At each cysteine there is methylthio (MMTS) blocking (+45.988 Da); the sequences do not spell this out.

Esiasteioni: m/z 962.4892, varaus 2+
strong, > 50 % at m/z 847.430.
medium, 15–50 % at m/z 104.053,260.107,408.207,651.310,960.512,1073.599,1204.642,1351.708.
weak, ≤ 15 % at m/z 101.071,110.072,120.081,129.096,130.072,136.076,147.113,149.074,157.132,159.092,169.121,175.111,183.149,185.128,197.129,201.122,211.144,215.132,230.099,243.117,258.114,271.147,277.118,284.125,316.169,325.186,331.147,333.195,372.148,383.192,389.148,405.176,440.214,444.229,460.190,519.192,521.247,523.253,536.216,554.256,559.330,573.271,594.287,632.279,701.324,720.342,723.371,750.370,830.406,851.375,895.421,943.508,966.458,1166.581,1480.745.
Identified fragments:
- Imm-Q, 101.071
- Imm-M, 104.053
- Imm-F, 120.081
- y1, 147.113
- a2, 157.132
- int. LP-CO, 183.149
- b2, 185.128
- int. PV, 197.129
- int. LP, 211.144
- int. MQ, 260.107
- int. EF, 277.118
- b3, 316.169
- int. PVGA, 325.186
- int. MQE, 389.148
- int. QEF, 405.176
- int. PVGAD, 440.214
- b4, 444.229
- y4, 523.253
- int. MQEF, 536.216
- int. PVGADN, 554.256
- b5, 573.271
- y5, 594.287
- y6, 651.310
- b6, 720.342
- y7, 750.370
- y8-NH3, 830.406
- y8, 847.430
- b7, 851.375
- y9, 960.512
- y10, 1073.599
- y11, 1204.642
- y12, 1351.708
- y13, 1480.745
Top candidate: LAMQEFMILPVGADNFK
ID confidence: 0.99
Also possible: none
Chemical formula: C88H138N20O24S2 | Calculated monoisotopic mass: 1922.9634 Da | Observed mass: 1922.964 Da | Residues whose order the peaks leave open: L1-A2, D14-F16

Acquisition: This sample is of Gallus gallus origin. Protease for the digest: trypsin. Instrument = Q Exactive.